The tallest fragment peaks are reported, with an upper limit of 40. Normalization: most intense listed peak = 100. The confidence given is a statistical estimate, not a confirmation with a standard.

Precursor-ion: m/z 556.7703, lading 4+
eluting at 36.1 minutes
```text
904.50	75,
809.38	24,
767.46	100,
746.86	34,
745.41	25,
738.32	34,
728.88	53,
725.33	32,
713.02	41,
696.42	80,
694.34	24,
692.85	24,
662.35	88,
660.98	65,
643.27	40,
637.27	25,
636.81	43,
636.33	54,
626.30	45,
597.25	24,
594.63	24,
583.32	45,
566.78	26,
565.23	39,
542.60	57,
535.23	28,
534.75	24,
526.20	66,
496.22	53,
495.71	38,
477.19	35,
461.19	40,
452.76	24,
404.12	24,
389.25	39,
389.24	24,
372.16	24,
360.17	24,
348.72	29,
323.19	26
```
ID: SGVSDHWALDDHHALH[Carbamidomethyl]LTR
Est. probability: 90%
Other candidates: none
Modified residues: carbamidomethylation on H16
Chemical formula: C96H142N32O30
Error: -2.2 ppm
Intensity explained: 43%
Backbone bonds with an ion: 9 of 18
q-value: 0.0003
From protein: Methylcrotonoyl-CoA carboxylase beta chain, mitochondrial (MCCC2, Q9HCC0)
Location: 270-288
Measured neutral mass: 2223.052 Da
Order not fixed by the main ion series: G2-V3, S4-A8, D10-H12, L17-R19
Peak annotations: 389.25 = y(3) | 583.32 = y(4) | 696.42 = y(5) | 767.46 = y(6) | 904.50 = y(7) | 452.76 = y(7) 2+ | 636.33 = y(10) 2+ | 692.85 = y(11) 2+ | 660.98 = y(16) 3+ | 713.02 = y(18) 3+ | 565.23 = b(6)-H2O | 461.19 = int. DHHA | 526.20 = int. SDHW

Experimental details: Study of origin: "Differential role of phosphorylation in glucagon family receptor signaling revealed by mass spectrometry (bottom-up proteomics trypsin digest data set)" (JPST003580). The sample analysed here came from Homo sapiens. Sample conditions: strain: FreeStyle 293-F; material: cells; treatment: glucagon (1-29); dose: 1 µM; time: 10 min. The sample was digested using trypsin.